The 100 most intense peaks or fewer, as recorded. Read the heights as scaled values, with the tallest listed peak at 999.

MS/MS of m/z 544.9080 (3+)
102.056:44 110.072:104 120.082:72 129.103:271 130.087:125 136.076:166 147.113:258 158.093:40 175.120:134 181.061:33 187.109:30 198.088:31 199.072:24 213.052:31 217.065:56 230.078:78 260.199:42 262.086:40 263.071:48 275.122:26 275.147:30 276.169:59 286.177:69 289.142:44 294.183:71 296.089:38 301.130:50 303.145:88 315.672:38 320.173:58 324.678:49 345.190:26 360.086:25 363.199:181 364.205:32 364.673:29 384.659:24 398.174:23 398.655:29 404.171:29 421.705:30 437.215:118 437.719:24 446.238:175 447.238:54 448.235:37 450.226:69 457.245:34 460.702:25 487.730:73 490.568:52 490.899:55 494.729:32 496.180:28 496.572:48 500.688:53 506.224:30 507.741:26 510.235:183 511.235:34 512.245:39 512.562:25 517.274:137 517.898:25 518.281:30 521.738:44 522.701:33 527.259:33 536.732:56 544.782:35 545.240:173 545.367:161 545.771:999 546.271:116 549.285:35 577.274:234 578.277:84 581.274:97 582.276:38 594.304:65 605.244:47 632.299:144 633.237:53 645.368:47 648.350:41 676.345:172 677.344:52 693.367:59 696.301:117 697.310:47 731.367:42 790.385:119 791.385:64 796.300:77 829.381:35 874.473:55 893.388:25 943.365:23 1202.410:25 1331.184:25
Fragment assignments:
| m/z | ion |
|---|---|
| 577.274 | b4 |
| 510.235 | y4 |
| 363.199 | y3 |
| 446.238 | y4-CH4SO |
| 676.345 | b5 |
| 136.076 | immonium Y |
| 632.299 | y6-CH4SO |
| 517.274 | y5-CH4SO |
| 175.120 | y1 |
| 790.385 | b6 |
| 696.301 | y6 |
| 581.274 | y5 |
| 303.145 | b2-NH3 |
| 578.277 | b4 isotope |
| 791.385 | b6 isotope |
| 276.169 | y2 |
| 320.173 | b2 |
| 447.238 | y4-CH4SO isotope |
| 677.344 | b5 isotope |
| 697.310 | y6 isotope |
| 289.142 | b4^2+ |
| 102.056 | immonium E |
| 648.350 | a5 |
| 158.093 | y1-NH3 |
| 582.276 | y5 isotope |
| 448.235 | b3 |
| 511.235 | y4 isotope |
| 364.205 | y3 isotope |
| 518.281 | y5-CH4SO isotope |
| 345.190 | y3-H2O |
| 460.702 | b7-NH3^2+ |
Best match: YRQEVNM(+15.99)DAM(+15.99)STR - secure
Modified residues: oxidation on M7 and oxidation on M10 | Molecular formula: C64H105N21O25S2 | Monoisotopic mass: 1631.7032 Da | Error: -0.6 ppm | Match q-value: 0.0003 | Precursor neutral mass: 1631.702 Da | Order taken from the database: Y1-R2

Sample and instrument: Organism: Salmo salar. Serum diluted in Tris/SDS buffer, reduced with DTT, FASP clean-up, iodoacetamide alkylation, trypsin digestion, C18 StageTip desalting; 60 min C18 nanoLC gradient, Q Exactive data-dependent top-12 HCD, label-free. Conditions of this sample: material: blood serum. Enzyme used for proteolysis: trypsin. Acquired on Q Exactive with HCD.